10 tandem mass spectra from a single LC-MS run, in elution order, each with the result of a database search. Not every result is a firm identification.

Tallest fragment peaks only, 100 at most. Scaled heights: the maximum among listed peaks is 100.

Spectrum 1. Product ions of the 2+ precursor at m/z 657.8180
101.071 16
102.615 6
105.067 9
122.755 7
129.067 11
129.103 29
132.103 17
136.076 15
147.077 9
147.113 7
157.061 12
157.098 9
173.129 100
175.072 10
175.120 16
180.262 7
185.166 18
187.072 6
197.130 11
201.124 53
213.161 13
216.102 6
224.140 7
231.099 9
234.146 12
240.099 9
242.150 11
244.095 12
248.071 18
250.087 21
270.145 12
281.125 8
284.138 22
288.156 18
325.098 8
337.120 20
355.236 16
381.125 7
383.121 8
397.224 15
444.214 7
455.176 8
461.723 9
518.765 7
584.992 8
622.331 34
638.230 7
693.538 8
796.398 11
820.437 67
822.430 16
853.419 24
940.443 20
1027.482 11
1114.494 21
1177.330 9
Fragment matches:
147.077  y1
284.138  y2
397.224  y3
622.331  y5
796.398  y7
853.419  y8
940.443  y9
1027.482  y10
201.124  b2
288.156  b3
129.067  y1-H2O
461.723  y9-H2O^2+
270.145  b3-H2O
444.214  b5-H2O
173.129  a2
157.061  internal-SS-H2O
175.072  internal-SS
242.150  internal-QL
101.071  Q immonium
Best candidate: SLSSSGSSPQLHQ (secure)

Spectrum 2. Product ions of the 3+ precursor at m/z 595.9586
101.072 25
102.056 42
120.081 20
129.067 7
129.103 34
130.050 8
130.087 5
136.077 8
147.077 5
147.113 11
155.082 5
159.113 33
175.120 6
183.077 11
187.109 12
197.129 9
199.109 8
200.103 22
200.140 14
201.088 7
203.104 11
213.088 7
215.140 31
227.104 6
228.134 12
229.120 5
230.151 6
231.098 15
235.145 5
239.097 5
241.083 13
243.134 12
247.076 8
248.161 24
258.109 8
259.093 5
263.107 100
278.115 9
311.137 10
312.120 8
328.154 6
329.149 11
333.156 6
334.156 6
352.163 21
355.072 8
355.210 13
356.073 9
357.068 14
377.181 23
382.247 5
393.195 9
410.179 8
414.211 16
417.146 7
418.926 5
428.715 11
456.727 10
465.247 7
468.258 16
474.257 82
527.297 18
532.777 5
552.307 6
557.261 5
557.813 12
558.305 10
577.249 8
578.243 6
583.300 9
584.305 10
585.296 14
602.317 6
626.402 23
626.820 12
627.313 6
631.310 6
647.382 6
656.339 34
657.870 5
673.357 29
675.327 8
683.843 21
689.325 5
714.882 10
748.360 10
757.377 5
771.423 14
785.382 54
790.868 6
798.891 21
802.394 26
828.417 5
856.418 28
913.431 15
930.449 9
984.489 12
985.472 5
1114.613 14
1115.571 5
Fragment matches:
147.113  y1
248.161  y2
474.257  y4
602.317  y5
673.357  y6
802.394  y7
930.449  y8
414.211  b4
527.297  b5
656.339  b6
785.382  b7
393.195  b7^2+
856.418  b8
428.715  b8^2+
984.489  b9
557.261  b10^2+
129.103  y1-H2O
130.087  y1-NH3
230.151  y2-H2O
229.120  y4-NH3^2+
584.305  y5-H2O
585.296  y5-NH3
913.431  y8-NH3
456.727  y8-H2O^2+
311.137  internal-EAQ-H2O
328.154  internal-PET
329.149  internal-EAQ
101.072  Q immonium
102.056  E immonium
Best candidate: GRAEIEEAQEAQPETK (secure)

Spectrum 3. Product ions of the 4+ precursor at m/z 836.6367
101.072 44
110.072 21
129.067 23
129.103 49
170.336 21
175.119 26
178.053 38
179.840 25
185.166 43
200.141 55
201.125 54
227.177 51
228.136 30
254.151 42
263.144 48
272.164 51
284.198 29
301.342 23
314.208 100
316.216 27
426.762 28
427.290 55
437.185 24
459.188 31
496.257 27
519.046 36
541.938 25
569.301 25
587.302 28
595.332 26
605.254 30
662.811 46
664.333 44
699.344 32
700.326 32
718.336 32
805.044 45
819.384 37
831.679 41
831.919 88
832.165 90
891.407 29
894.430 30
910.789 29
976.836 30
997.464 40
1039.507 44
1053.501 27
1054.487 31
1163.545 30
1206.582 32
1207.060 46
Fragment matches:
175.119  y1
496.257  y4
595.332  y5
997.464  y9
662.811  y12^2+
1206.582  y23^2+
129.067  b2
228.136  b3
1053.501  y19-H2O^2+
101.072  a2
200.141  a3
110.072  H immonium
Best candidate: GAVNENDMVSGGSLNDKTDLPTESADEVHSPR as its M+2 isotope (uncertain); or GAVNENDMVSGGSLN[+0.9840]DKTDLPTESADEVHSPR as its M+1 isotope (uncertain)

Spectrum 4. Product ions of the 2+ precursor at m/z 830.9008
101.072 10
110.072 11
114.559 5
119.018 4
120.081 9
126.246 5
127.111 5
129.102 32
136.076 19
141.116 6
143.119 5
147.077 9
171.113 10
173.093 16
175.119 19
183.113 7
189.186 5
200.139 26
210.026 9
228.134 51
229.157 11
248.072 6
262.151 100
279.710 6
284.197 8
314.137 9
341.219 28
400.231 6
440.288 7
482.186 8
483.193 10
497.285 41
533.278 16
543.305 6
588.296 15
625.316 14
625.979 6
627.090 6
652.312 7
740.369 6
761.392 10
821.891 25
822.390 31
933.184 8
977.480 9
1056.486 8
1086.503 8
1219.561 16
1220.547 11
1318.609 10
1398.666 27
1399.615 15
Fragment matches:
175.119  y1
262.151  y2
533.278  y4
761.392  y6
652.312  y11^2+
228.134  b2
1398.666  b12
1086.503  y9-NH3
200.139  a2
821.891  precursor-NH3^2+
101.072  Q immonium
822.390  precursor-NH3^2+ iso1
Best candidate: NLEEAVQDIDRDSR as its M+1 isotope (favoured)

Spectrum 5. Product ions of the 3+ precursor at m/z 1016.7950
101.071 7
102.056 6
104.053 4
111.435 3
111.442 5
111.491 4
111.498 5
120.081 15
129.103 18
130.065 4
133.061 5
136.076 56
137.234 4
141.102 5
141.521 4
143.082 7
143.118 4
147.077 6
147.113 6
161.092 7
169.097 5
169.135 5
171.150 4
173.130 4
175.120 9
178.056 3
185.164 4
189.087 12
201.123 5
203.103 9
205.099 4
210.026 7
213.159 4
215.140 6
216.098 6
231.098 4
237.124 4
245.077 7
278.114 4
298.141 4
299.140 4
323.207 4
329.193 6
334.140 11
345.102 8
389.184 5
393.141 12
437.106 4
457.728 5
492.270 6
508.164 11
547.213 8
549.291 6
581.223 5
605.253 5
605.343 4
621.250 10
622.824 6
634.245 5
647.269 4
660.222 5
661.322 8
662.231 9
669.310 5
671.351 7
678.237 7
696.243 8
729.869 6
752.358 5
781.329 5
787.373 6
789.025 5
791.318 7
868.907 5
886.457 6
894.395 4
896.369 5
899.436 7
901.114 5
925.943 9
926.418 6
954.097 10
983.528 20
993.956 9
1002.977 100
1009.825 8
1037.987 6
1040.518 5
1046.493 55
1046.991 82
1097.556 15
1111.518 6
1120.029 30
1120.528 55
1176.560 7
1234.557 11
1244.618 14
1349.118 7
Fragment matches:
175.120  y1
329.193  y3
661.322  y7
886.457  y9
983.528  y10
492.270  y10^2+
1097.556  y12
549.291  y12^2+
1244.618  y13
622.824  y13^2+
729.869  y15^2+
787.373  y16^2+
868.907  y17^2+
925.943  y18^2+
1002.977  y20^2+
1046.493  y21^2+
1120.029  y22^2+
1176.560  y23^2+
189.087  b2
581.223  b6
696.243  b7
993.956  y20-H2O^2+
1037.987  y21-NH3^2+
1111.518  y22-NH3^2+
334.140  b3-H2O
678.237  b7-H2O
791.318  b8-H2O
161.092  a2
205.099  internal-FG
216.098  internal-SAG
278.114  internal-NY
323.207  internal-PPK
345.102  internal-GGDD
389.184  internal-FSPG
393.141  internal-NYD
508.164  internal-NYDD
547.213  internal-PGNYD
120.081  F immonium
136.076  Y immonium
1046.991  y21^2+ iso1
1120.528  y22^2+ iso1
Best candidate: STYGGDDLFSPGNYDDVFGGPPKSSSAGPR as its M+1 isotope (secure)

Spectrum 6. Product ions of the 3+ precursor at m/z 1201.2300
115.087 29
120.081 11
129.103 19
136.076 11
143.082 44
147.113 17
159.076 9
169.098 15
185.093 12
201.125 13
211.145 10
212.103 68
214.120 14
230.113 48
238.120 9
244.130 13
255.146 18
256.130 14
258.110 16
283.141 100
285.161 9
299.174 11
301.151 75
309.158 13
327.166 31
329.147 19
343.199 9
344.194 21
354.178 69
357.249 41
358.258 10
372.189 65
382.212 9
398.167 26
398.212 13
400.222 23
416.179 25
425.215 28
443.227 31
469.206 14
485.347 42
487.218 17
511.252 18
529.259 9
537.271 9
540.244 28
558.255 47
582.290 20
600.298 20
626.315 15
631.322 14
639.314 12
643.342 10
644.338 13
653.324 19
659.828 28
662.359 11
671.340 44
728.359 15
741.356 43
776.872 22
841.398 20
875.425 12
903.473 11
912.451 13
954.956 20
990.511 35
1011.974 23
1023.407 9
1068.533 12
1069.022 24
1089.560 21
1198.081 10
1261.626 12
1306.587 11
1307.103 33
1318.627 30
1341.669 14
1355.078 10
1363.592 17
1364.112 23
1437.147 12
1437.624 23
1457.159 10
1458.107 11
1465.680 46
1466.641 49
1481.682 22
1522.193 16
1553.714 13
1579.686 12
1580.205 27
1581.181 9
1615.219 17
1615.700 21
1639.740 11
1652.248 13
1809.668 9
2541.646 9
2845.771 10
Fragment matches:
147.113  y1
357.249  y3
485.347  y4
903.473  y8
990.511  y9
1089.560  y10
1261.626  y12
631.322  y12^2+
1318.627  y13
659.828  y13^2+
1481.682  y14
741.356  y14^2+
776.872  y15^2+
841.398  y16^2+
954.956  y19^2+
1011.974  y20^2+
1068.533  y21^2+
1198.081  y23^2+
1306.587  y25^2+
1437.147  y27^2+
1465.680  y28^2+
1522.193  y29^2+
1615.219  y31^2+
143.082  b2
230.113  b3
301.151  b4
372.189  b5
443.227  b6
558.255  b7
671.340  b8
728.359  b9
875.425  b10
129.103  y1-H2O
1457.159  y28-NH3^2+
212.103  b3-H2O
283.141  b4-H2O
354.178  b5-H2O
425.215  b6-H2O
540.244  b7-H2O
653.324  b8-H2O
115.087  a2
344.194  a5
643.342  a8
159.076  internal-AS
211.145  internal-PL
214.120  internal-AAA
244.130  internal-DK
258.110  internal-AAD
329.147  internal-AAAD
120.081  F immonium
136.076  Y immonium
Best candidate: AASAAADLGFNGC[+57.0215]C[+57.0215]VLNGGLEAYGGDVSSSEDKPLK as its M+1 isotope (probable); or AASAAADLGFN[+0.9840]GC[+57.0215]C[+57.0215]VLNGGLEAYGGDVSSSEDKPLK (outside chance)

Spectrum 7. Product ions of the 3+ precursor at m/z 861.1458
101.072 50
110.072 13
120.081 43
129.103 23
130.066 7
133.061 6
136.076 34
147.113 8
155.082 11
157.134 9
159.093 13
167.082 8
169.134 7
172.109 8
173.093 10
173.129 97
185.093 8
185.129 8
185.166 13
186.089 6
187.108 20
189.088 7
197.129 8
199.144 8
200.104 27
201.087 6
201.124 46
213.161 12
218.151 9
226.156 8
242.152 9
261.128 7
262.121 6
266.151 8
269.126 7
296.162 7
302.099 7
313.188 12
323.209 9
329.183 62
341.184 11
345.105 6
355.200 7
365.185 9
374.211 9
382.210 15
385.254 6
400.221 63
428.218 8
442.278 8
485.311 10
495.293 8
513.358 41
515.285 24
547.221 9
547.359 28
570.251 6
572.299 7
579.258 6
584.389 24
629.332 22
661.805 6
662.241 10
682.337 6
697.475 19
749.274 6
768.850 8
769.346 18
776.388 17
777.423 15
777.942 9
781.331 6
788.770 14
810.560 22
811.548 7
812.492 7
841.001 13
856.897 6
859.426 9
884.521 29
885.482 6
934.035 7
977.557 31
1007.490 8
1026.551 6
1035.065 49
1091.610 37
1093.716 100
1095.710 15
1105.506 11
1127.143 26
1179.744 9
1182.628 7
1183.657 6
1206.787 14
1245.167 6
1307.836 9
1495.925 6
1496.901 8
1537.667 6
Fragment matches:
147.113  y1
513.358  y4
584.389  y5
697.475  y6
810.560  y7
1093.716  y10
547.359  y10^2+
1206.787  y11
1307.836  y12
1495.925  y14
812.492  y16^2+
841.001  y17^2+
884.521  y18^2+
977.557  y20^2+
1035.065  y21^2+
1091.610  y22^2+
1127.143  y23^2+
201.124  b2
329.183  b3
400.221  b4
129.103  y1-H2O
1026.551  y21-NH3^2+
1182.628  y24-NH3^2+
382.210  b4-H2O
495.293  b5-H2O
173.129  a2
157.134  internal-AL-CO
167.082  internal-PS-H2O
172.109  internal-QA-CO
185.093  internal-PS
185.129  internal-AL
185.166  internal-VL-CO
186.089  internal-GGA
187.108  internal-SV
189.088  internal-ST
200.104  internal-QA
213.161  internal-VL
242.152  internal-IQ
302.099  internal-DGE
313.188  internal-IQA
428.218  internal-QALD
101.072  Q immonium
Best candidate: SIQALDGESGGASTTLPSVLLAPIRK (secure)

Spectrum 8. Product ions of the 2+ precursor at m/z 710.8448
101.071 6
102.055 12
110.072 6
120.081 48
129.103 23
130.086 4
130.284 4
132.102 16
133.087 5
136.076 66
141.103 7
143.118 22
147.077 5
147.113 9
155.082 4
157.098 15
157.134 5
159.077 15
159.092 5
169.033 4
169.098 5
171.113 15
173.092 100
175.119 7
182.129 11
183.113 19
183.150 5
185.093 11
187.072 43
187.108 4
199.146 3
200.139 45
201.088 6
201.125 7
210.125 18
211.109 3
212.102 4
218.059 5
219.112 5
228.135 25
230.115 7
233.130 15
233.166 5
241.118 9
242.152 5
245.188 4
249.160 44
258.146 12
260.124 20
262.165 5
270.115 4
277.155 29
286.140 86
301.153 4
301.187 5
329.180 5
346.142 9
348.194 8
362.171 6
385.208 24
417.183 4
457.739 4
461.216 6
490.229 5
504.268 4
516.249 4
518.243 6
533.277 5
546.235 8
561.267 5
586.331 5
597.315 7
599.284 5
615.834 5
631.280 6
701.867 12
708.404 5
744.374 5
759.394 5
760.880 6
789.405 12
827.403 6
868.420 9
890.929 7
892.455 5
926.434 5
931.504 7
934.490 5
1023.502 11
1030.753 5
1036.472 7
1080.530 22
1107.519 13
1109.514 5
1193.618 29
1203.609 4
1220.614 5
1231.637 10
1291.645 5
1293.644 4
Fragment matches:
132.102  y1
245.188  y2
187.072  b2
286.140  b3
385.208  b4
516.249  b5
631.280  b6
159.077  a2
258.146  a3
Best candidate: DAVVMDLGC[+57.0215]GTGIL (secure)

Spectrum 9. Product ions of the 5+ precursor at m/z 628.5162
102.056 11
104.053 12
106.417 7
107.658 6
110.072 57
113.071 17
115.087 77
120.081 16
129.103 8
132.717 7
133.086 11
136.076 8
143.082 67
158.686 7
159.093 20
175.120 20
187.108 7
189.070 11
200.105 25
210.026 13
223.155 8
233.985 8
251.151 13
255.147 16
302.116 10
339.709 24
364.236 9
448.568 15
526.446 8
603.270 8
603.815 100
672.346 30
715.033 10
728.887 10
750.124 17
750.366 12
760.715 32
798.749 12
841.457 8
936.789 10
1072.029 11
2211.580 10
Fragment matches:
175.120  y1
339.709  y5^2+
603.815  y11^2+
672.346  y12^2+
448.568  y12^3+
728.887  y13^2+
1072.029  y19^2+
715.033  y19^3+
760.715  y20^3+
143.082  b2
200.105  b3
115.087  a2
189.070  internal-GM
223.155  internal-IH-CO
251.151  internal-IH
302.116  internal-DW
364.236  internal-IIH
102.056  E immonium
104.053  M immonium
110.072  H immonium
120.081  F immonium
159.093  W immonium
Best candidate: AAGMDWIIHLDTDELLHPAGSSEFSLRR as its M+1 isotope (probable)

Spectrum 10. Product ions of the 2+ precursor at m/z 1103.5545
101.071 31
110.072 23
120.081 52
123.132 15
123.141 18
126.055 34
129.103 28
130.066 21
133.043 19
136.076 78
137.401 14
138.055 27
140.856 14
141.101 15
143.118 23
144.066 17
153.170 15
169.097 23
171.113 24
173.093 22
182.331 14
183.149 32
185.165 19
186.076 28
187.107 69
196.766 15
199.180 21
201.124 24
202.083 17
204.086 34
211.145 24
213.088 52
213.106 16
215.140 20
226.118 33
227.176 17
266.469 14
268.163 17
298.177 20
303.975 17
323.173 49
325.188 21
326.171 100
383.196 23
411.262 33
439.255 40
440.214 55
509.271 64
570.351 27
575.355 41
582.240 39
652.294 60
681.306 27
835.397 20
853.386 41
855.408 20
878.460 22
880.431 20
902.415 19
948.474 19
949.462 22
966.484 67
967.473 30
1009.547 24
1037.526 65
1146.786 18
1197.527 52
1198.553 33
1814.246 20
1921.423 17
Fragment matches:
570.351  y5
1009.547  y9
582.240  b5
681.306  b6
853.386  b8
966.484  b9
1037.526  b10
1197.527  b11
227.176  y2-H2O
835.397  b8-H2O
948.474  b9-H2O
949.462  b9-NH3
326.171  internal-PLD
439.255  internal-PDLI
440.214  internal-PLDN
652.294  internal-PLDNPD
110.072  H immonium
133.043  C(cam) immonium
Best candidate: GHSNWVTAIAC[+57.0215]PLDNPDLIL (probable)

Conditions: The sample derives from Marchantia polymorpha. Protein cleavage by trypsin. The fragmentation method was HCD, and the measurements were made on Q Exactive.